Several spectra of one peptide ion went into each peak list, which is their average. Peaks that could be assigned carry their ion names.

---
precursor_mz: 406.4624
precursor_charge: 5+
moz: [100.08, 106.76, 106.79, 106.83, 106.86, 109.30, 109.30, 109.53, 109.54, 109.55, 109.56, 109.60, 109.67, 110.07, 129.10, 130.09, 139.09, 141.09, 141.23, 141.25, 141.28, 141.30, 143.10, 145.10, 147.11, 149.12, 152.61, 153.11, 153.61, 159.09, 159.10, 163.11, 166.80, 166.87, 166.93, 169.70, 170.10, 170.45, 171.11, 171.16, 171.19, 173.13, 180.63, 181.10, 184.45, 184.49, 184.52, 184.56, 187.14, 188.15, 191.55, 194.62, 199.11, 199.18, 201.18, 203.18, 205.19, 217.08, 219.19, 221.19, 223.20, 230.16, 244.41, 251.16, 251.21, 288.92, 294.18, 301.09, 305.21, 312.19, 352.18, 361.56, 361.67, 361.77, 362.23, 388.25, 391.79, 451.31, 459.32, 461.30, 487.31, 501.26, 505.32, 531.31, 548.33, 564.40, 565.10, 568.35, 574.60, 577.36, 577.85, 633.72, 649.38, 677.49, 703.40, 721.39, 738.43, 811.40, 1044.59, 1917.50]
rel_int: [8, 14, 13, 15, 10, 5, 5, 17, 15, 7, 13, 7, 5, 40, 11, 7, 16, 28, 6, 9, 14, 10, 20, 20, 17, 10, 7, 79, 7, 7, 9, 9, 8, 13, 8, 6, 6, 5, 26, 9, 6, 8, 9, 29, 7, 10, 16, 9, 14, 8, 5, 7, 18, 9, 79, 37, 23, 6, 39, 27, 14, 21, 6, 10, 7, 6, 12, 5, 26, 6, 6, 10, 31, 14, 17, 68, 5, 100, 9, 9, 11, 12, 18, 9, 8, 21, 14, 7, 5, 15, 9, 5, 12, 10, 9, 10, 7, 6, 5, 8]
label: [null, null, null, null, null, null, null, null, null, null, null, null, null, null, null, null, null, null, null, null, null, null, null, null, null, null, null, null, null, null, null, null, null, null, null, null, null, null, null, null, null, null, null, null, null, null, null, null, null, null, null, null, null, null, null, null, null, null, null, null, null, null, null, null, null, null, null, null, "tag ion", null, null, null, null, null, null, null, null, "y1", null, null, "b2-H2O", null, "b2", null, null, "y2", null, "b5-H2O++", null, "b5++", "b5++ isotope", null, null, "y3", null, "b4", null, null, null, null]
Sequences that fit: {"[iTRAQ8plex]-TVTDK[iTRAQ8plex]PTLIK[iTRAQ8plex]": 0.90}
Modified residues: an iTRAQ 8-plex tag on the N-terminus, an iTRAQ 8-plex tag on K5 and an iTRAQ 8-plex tag on K10
Formula: C71[13C]21H162N21[15N]3O25
Calculated monoisotopic mass: 2027.2759 Da
Explained intensity: 15%
Order taken from the database: T1-V2, T3-D4, P6-T7

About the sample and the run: Taxon: Arabidopsis thaliana. The technique used to fragment the peptides was HCD.